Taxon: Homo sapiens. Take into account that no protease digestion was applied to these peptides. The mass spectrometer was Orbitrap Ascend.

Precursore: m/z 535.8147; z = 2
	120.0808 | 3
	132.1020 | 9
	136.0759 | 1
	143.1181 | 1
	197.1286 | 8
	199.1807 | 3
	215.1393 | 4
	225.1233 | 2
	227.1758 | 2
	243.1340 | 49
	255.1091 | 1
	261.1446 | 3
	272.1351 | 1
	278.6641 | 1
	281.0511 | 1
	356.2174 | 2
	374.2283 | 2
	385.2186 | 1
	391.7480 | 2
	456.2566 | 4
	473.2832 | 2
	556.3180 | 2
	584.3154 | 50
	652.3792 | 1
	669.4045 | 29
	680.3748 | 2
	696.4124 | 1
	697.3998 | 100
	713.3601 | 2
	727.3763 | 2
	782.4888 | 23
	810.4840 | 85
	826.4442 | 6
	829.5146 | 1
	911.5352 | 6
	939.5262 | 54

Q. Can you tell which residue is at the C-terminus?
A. L/I = leucine or isoleucine.

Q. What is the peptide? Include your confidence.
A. {"DRLAQILEL": "99%"}

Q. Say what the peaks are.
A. 132.1020: y1; 199.1807: int(IL-CO); 227.1758: int(IL); 243.1340: y2-H2O; 255.1091: b2-NH3; 261.1446: y2; 272.1351: b2; 356.2174: y3-H2O; 374.2283: y3; 385.2186: b3; 456.2566: b4; 556.3180: a5; 584.3154: b5; 669.4045: a6; 680.3748: b6-NH3; 697.3998: b6; 782.4888: a7; 810.4840: b7; 911.5352: a8; 939.5262: b8

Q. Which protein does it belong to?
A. Protein EFR3 homolog A (EFR3A, Q14156), residues 776 to 784.